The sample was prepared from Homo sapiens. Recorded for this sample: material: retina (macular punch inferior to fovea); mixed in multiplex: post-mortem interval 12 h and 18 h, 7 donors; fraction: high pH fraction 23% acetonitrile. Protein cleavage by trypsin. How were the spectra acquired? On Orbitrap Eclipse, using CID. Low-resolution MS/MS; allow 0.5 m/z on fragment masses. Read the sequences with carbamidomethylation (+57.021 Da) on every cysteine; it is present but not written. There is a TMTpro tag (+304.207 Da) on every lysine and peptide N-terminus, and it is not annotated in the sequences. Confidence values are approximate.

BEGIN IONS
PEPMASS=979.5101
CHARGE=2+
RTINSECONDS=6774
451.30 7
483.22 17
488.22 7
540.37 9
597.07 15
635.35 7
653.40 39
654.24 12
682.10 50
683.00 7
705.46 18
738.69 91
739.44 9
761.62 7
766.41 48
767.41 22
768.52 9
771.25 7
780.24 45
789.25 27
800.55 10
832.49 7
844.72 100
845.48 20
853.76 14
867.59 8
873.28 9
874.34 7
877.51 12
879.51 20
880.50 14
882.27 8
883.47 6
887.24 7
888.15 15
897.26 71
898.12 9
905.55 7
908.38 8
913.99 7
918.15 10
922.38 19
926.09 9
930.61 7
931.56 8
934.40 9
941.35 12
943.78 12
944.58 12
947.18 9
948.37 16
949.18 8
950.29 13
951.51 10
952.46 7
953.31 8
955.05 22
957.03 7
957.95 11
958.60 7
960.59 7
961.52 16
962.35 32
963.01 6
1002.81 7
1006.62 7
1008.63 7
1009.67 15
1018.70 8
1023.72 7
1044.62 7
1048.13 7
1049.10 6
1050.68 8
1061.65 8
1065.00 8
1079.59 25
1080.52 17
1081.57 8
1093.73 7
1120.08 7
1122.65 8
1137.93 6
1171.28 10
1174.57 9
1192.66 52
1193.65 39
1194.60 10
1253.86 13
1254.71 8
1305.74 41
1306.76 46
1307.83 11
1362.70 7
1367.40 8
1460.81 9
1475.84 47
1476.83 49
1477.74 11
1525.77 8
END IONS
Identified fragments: 483.22 [y4+] | 635.35 [y6-H2O+] | 653.40 [y6+] | 654.24 [y6+ iso1] | 705.46 [b4+] | 766.41 [y7+] | 767.41 [y7+ iso1] | 877.51 [b6+] | 879.51 [y8+] | 880.50 [y8+ iso1] | 1008.63 [b7+] | 1061.65 [b8-H2O+] | 1079.59 [b8+] | 1080.52 [b8+ iso1] | 1081.57 [y10+] | 1174.57 [b9-H2O+] | 1192.66 [b9+] | 1193.65 [b9+ iso1] | 1305.74 [b10+] | 1362.70 [b11+] | 1475.84 [b12+] | 1476.83 [b12+ iso1]
Putative peptide: EGTIGDMAILGITESF
Conf.: firm
Mods: only the fixed ones | Elemental formula: C80[13C]7H141N17[15N]2O29S | Calculated mass: 1957.0039 Da | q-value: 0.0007 | Protein: T-complex protein 1 subunit beta (CCT2, P78371) | Protein positions: 482-497 | Organism: Homo sapiens | Neutral mass: 1957.006 Da | Termini: one end was not made by the enzyme